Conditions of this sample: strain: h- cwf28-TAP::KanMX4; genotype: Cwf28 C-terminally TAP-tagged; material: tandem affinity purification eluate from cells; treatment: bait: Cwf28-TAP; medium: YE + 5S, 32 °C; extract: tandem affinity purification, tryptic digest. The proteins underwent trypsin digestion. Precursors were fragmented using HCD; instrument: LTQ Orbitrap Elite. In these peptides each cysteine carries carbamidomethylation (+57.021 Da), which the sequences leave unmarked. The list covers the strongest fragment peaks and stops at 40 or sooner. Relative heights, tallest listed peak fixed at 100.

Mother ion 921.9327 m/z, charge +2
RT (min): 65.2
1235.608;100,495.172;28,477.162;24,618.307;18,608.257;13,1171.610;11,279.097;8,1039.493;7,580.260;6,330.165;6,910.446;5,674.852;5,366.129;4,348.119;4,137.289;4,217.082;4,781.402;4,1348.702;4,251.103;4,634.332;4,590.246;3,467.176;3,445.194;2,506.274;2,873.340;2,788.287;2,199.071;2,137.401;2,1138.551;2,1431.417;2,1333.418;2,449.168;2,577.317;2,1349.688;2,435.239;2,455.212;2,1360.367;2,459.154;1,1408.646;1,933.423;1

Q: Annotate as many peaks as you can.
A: 435.24 [y3] | 506.27 [y4] | 577.32 [y5] | 634.33 [y6] | 781.40 [y7] | 910.45 [y8] | 1039.49 [y9] | 1138.55 [y10] | 1235.61 [y11] | 618.31 [y11^2+] | 1348.70 [y12] | 674.85 [y12^2+] | 279.10 [b2] | 366.13 [b3] | 495.17 [b4] | 608.26 [b5] | 933.42 [b8] | 1171.61 [y11-CH4SO] | 348.12 [b3-H2O] | 477.16 [b4-H2O] | 590.25 [b5-H2O] | 251.10 [a2] | 467.18 [a4] | 580.26 [a5] | 199.07 [int SE-H2O] | 217.08 [int SE] | 330.17 [int SEI] | 455.21 [int PVEE]

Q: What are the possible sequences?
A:
1. DYSEIPVEEFGAAM(+15.99)LR, secure

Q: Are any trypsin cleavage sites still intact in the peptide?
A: No, none.

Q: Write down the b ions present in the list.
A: b2, b3, b4, b5 and b8.